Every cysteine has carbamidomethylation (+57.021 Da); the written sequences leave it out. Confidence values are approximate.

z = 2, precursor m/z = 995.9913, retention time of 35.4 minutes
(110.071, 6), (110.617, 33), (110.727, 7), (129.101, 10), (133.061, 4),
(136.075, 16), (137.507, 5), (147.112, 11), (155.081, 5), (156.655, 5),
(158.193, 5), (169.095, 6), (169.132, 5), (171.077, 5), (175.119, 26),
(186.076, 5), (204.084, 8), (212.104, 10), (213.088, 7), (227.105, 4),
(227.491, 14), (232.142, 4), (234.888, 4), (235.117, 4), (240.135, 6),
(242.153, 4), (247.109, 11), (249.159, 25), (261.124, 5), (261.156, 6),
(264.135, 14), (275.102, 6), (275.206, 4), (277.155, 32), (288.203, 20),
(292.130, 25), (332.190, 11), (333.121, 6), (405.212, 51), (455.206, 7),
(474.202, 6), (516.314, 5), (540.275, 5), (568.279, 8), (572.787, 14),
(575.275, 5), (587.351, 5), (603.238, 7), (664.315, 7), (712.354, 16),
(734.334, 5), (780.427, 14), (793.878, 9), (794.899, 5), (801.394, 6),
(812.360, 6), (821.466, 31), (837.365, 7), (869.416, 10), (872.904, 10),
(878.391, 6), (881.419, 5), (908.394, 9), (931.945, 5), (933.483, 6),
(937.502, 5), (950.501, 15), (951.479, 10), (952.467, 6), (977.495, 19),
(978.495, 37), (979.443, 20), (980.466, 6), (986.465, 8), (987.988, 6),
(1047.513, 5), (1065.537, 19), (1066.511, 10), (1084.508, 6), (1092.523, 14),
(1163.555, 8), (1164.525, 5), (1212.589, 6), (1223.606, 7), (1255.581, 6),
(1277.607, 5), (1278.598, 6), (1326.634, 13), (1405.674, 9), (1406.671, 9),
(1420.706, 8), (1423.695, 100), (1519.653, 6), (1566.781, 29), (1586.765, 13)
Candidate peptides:
1. LYQYPNFDEPHAALANK, probability 99%
Modifications: none
Precursor mass error: +4.8 ppm
Share of listed intensity explained: 42%
Source protein: Eukaryotic translation initiation factor 2A (EIF2A, A0AAA9SB04)
Residues whose order the peaks leave open: L1-Y2, P10-H11, A13-L14
Identified fragments: 110.07 imm H, 129.10 y1-H2O+, 136.08 imm Y, 147.11 y1+, 249.16 a2+, 261.16 y2+, 277.16 b2+, 332.19 y3+, 405.21 b3+, 474.20 int(PNFD), 516.31 y5+, 568.28 b4+, 587.35 y6+, 603.24 int(PNFDE), 712.35 y13++, 793.88 y14++, 821.47 y8+, 933.48 y9-NH3+, 950.50 y9+, 1047.51 y10-H2O+, 1065.54 y10+, 1212.59 y11+, 1326.63 y12+, 1405.67 y13-H2O+, 1406.67 y13-NH3+, 1423.70 y13+, 1586.77 y14+

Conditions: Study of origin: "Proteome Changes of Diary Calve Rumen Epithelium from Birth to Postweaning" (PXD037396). The sample comes from Bos taurus. Experimental condition: strain: Holstein; material: rumen epithelium. The digesting enzyme was trypsin. Peptides were fragmented with HCD and the spectra were recorded on Q Exactive HF.